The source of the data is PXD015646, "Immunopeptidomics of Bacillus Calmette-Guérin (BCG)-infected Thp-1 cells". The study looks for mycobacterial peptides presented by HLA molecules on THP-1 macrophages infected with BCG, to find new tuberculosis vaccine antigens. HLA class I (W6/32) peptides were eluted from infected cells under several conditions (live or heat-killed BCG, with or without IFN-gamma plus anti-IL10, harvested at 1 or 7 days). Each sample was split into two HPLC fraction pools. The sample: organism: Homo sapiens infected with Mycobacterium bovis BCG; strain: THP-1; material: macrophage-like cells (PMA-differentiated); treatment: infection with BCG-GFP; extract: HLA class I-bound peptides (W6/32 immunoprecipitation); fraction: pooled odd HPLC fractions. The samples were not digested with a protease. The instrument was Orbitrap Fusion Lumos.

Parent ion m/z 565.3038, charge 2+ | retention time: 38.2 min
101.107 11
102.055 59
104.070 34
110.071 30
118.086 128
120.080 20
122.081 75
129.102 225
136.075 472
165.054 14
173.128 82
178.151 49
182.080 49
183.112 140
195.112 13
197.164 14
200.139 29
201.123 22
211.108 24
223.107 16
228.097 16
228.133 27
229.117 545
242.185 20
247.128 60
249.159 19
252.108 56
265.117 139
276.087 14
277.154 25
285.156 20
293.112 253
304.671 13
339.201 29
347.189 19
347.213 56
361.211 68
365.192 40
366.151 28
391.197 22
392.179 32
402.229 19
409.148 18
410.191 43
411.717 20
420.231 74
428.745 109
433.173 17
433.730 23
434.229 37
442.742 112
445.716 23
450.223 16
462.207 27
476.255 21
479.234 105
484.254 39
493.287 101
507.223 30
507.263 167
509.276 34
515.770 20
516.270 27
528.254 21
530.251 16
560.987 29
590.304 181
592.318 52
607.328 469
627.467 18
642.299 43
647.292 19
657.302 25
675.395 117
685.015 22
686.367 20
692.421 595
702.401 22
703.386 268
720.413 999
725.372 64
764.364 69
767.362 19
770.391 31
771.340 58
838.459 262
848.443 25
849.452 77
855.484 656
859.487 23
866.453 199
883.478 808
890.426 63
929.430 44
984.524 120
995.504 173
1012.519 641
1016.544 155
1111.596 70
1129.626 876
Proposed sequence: KLNHNLYEV
Reliability: 99%
Share of listed intensity explained: 64% | Protein: Bridging integrator 2 (BIN2, Q9UBW5) | Protein positions: 226-234 | Residues whose order the peaks leave open: K1-L2, N3-H4
Identified fragments: 101.107 a1, 102.055 immonium E, 110.071 immonium H, 118.086 y1, 136.075 immonium Y, 200.139 internal LN-CO, 228.133 internal LN, 229.117 y2-H2O, 242.185 b2, 247.128 y2, 249.159 internal LY-CO, 252.108 internal NH, 265.117 internal YE-CO, 277.154 internal LY, 293.112 internal YE, 339.201 b3-NH3, 365.192 internal LNH, 366.151 internal NHN, 391.197 internal NLY, 392.179 y3-H2O, 410.191 y3, 433.730 b7-NH3^2, 479.234 internal LNHN, 493.287 b4, 528.254 internal HNLY, 590.304 b5-NH3, 607.328 b5, 692.421 a6, 702.401 b6-H2O, 703.386 b6-NH3, 720.413 b6, 855.484 a7, 866.453 b7-NH3, 883.478 b7, 984.524 a8, 1012.519 b8